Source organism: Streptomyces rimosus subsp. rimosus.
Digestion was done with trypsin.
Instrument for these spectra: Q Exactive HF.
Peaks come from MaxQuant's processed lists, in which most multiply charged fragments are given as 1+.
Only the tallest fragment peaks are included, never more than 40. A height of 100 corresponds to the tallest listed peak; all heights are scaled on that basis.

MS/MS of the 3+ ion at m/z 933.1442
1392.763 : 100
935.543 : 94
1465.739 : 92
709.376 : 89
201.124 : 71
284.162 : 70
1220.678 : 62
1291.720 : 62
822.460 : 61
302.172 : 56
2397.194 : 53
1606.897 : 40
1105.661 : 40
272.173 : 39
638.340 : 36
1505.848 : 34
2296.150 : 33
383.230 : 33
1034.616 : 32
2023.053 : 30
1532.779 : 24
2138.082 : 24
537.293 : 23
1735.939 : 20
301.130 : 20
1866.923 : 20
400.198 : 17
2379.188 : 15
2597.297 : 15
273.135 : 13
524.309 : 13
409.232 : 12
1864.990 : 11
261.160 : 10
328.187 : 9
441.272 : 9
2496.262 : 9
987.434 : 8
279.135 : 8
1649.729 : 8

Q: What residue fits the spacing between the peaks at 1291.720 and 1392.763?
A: Taking the difference yields 101.043, in agreement with threonine (T), residue mass 101.048.

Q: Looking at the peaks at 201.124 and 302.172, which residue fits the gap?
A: For a gap of 101.048, the match is threonine (T), with residue mass 101.048.

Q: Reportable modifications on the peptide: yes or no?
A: The answer is no.

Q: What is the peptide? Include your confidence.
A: TVTVTSADGTEETLTADAVLIATGAHPR (0.99)

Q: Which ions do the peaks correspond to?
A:
272.173,y2
409.232,y3
537.293,y5
638.340,y6
709.376,y7
822.460,y8
935.543,y9
1034.616,y10
1105.661,y11
1220.678,y12
1291.720,y13
1392.763,y14
1505.848,y15
1606.897,y16
1735.939,y17
1864.990,y18
2023.053,y20
2138.082,y21
2296.150,y23
2397.194,y24
2496.262,y25
2597.297,y26
201.124,b2
302.172,b3
2379.188,y24-18
284.162,b3-18
383.230,b4-18